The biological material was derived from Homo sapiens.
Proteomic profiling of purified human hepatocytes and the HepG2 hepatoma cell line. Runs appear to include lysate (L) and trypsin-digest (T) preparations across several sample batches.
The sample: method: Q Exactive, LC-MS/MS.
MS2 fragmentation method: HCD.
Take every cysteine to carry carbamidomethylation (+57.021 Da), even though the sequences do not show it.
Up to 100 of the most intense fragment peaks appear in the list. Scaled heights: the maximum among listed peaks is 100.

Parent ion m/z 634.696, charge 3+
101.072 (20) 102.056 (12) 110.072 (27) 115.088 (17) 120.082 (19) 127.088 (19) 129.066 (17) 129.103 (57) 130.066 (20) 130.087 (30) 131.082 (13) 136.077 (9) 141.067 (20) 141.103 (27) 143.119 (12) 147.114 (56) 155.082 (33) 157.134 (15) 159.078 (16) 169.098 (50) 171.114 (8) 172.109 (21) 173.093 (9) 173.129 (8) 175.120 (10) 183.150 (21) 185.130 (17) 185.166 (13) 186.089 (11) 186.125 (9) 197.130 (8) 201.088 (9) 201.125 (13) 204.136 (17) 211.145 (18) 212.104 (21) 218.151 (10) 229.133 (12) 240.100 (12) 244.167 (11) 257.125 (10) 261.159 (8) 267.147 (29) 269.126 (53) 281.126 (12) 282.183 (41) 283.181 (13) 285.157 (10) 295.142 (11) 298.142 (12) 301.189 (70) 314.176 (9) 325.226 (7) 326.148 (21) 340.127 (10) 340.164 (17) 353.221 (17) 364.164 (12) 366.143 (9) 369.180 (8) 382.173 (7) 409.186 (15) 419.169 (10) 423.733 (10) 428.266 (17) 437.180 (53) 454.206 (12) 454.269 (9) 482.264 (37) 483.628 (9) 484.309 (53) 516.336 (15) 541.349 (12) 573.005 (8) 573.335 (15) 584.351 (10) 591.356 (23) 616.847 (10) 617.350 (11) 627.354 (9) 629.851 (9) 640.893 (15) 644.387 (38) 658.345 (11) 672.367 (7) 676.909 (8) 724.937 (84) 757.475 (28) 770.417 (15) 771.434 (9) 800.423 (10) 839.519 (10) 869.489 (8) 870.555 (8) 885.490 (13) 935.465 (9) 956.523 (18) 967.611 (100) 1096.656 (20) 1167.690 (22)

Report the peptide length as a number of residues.
It has 19 residues.

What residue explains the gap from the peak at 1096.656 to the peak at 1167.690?
It works out to 71.034, which fits alanine (A) (residue mass 71.037).

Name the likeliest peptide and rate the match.
AGGPGNPALAEPLIQNVRK
Reliability: 0.99
Alternatives: none close

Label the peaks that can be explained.
* 101.072 = a_2+
* 102.056 = imm. E
* 129.066 = b_2+
* 129.103 = y_1-H2O+
* 130.087 = y_1-NH3+
* 147.114 = y_1+
* 186.089 = b_3+
* 212.104 = GGP internal
* 269.126 = PGN internal
* 282.183 = PAL internal
* 298.142 = AEP internal
* 326.148 = GPGN internal
* 340.164 = b_5+
* 353.221 = PALA internal
* 437.180 = b_6-NH3+
* 454.206 = b_6+
* 482.264 = PALAE internal
* 484.309 = y_8++
* 584.351 = y_10++
* 640.893 = y_11++
* 644.387 = y_5+
* 724.937 = y_13++
* 757.475 = y_6+
* 870.555 = y_7+
* 935.465 = b_11+
* 967.611 = y_8+
* 1096.656 = y_9+
* 1167.690 = y_10+

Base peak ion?
The ion observed at m/z 967.611 is y_8+. It represents the last 8 residues (PLIQNVRK), charge 1+.

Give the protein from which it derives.
Carbamoyl-phosphate synthase [ammonia], mitochondrial (CPS1, P31327), residues 262 to 280.

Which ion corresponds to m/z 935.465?
That's b_11+ at m/z 935.465, in other words the first 11 residues (AGGPGNPALAE), charge 1+.

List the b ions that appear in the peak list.
b2, b3, b5, b6 and b11.